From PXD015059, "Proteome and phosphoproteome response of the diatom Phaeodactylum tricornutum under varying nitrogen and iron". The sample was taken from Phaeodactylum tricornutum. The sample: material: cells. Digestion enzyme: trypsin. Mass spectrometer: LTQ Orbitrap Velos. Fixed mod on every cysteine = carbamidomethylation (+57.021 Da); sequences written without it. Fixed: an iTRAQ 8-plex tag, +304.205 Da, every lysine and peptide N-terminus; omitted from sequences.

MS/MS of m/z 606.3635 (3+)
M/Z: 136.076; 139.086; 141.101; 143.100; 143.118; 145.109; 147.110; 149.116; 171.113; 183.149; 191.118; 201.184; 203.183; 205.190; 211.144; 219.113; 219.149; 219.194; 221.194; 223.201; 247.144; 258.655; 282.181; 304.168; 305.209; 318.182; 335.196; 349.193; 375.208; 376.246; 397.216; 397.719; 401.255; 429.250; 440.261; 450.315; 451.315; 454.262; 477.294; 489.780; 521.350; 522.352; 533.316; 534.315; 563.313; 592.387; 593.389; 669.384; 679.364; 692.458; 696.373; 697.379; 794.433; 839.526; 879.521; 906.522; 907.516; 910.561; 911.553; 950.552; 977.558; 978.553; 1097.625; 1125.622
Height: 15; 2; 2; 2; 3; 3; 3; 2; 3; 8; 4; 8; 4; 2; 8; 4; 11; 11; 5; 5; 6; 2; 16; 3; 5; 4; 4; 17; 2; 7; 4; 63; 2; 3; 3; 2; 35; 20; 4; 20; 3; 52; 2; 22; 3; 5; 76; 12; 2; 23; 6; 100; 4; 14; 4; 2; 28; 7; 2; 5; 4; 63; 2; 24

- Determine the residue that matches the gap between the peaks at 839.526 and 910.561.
  The spacing of 71.035 matches alanine (A), whose residue mass is 71.037.

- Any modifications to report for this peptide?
  No, there is none to report.

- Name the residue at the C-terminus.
  That is lysine (K).

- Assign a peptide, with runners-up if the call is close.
  ATGYPLAFVAAK
Certainty: 0.99
Other contenders: none close

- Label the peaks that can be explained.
  * 136.076 = Imm-Y
* 143.118 = int. VA-28
* 171.113 = int. VA
* 183.149 = int. PL-28
* 191.118 = int. AF-28
* 211.144 = int. PL
* 219.113 = int. AF
* 219.149 = int. FV-28
* 247.144 = int. FV
* 282.181 = int. PLA
* 305.209 = whole tag
* 318.182 = int. AFV
* 376.246 = b1
* 429.250 = int. PLAF
* 451.315 = y1
* 477.294 = b2
* 522.352 = y2
* 534.315 = b3
* 593.389 = y3
* 669.384 = a4
* 679.364 = b4-18
* 692.458 = y4
* 697.379 = b4
* 794.433 = b5
* 839.526 = y5
* 879.521 = a6
* 907.516 = b6
* 910.561 = y6
* 950.552 = a7
* 978.553 = b7
* 1097.625 = a8
* 1125.622 = b8

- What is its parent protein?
  Carbamoyl phosphate synthase arginine-specific large chain (PHATRDRAFT_24195, B7GEG8), residues 683 to 694.

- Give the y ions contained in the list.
  y1, y2, y3, y4, y5 and y6.

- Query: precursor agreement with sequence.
  The m/z calculates to 606.3642, so the error is -1.2 ppm.

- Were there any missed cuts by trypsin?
  None present.